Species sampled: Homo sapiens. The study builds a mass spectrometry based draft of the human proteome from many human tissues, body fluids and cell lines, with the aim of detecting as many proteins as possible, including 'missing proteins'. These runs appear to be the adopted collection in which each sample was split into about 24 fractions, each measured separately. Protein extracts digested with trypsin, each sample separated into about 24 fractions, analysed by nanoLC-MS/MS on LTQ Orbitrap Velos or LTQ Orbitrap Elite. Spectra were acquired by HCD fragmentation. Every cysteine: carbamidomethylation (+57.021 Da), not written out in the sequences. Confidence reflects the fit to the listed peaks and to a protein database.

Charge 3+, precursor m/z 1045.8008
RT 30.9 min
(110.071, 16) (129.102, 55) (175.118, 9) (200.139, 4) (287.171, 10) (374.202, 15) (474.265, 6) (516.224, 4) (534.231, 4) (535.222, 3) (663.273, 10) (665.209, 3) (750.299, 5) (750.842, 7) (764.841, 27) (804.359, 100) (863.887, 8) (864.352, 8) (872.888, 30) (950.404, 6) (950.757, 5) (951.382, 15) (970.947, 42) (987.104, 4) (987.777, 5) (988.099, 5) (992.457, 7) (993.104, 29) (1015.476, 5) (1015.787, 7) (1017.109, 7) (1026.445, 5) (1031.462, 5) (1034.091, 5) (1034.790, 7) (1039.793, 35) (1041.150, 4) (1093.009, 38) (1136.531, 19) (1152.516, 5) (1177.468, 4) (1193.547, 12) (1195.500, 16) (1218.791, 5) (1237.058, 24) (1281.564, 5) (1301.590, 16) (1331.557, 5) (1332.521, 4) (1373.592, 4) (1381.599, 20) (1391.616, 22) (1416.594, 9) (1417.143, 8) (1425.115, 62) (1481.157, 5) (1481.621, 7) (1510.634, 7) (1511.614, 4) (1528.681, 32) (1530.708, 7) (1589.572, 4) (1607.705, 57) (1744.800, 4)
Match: SAKSCESNSPFPVHPGTAECCTKEGLER (near certain, 99%)
PTMs: only the fixed ones; Molecular formula: C128H203N39O47S3; Calculated mass: 3134.3856 Da; Precursor error: -1.6 ppm; Protein match: Vitamin D-binding protein (GC, P02774); Protein positions: 92-119; Organism: Homo sapiens
Annotated peaks: y14^2+ at 804.359; y25^2+ at 1425.115; y14 at 1607.705; y17^2+ at 970.947; y19^2+ at 1093.009; precursor-H2O^3+ at 1039.793; b14 at 1528.681; y15^2+ at 872.888; y26^3+ at 993.104; b14^2+ at 764.841; y22^2+ at 1237.058; b13 at 1391.616; y24^2+ at 1381.599; y20^2+ at 1136.531; y23^2+ at 1301.590; b11 at 1195.500; immonium H at 110.071; b4 at 374.202; b9 at 951.382; y21^2+ at 1193.547; b6 at 663.273; b3 at 287.171; y1 at 175.118; y25-NH3^2+ at 1416.594; b8 at 864.352; y15-H2O^2+ at 863.887; b19^2+ at 992.457; y13 at 1510.634; y4 at 474.265; b24^2+ at 1331.557; b7 at 750.299; b27^2+ at 1481.157; y10 at 1281.564; y9 at 1152.516; b5 at 534.231; y15 at 1744.800; b13-H2O at 1373.592; b5-H2O at 516.224; internal AK at 200.139